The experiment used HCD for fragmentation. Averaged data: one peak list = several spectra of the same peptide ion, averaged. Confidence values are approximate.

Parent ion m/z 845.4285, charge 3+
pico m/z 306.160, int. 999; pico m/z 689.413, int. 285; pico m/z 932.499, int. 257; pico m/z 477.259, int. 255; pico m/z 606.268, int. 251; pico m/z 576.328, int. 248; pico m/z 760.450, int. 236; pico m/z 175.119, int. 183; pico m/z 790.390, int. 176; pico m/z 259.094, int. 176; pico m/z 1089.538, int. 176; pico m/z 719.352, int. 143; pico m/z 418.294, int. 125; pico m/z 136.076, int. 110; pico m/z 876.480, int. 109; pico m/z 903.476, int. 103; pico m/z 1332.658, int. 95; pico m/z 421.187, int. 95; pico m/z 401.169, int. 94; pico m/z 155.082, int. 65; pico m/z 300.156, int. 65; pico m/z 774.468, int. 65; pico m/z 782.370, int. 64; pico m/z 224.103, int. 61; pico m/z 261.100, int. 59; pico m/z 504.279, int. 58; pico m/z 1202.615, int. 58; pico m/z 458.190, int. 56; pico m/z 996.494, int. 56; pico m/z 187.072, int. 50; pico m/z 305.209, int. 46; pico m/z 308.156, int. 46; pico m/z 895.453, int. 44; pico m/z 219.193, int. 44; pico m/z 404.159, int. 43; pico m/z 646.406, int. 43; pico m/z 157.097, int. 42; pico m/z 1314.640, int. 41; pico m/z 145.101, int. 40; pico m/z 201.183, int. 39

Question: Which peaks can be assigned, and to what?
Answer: 175.119 is y1 +R | 306.160 is y2 +M | 421.187 is y3 +N[+0.9840] | 606.268 is y5 +GQ | 719.352 is y6 +L | 790.390 is y7 +A | 903.476 is y8 +L | 1089.538 is y10 +GE | 1202.615 is y11 +L | 477.259 is b2 +[+304.2054]-GD | 576.328 is b3 +V | 689.413 is b4 +L | 760.450 is b5 +A | 932.499 is b7 +DG | 1332.658 is b11 | 404.159 is y3-17 | 1314.640 is b11-18 | 155.082 is internal-GP | 187.072 is internal-AD | 300.156 is internal-LAD | 401.169 is internal-PSTD | 305.209 is intact tag

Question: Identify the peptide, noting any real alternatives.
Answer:
  [+304.2054]-GDVLADGPSTDLGELALGQN[+0.9840]MR	almost certain

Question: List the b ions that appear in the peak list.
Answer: b2, b3, b4, b5, b7 and b11.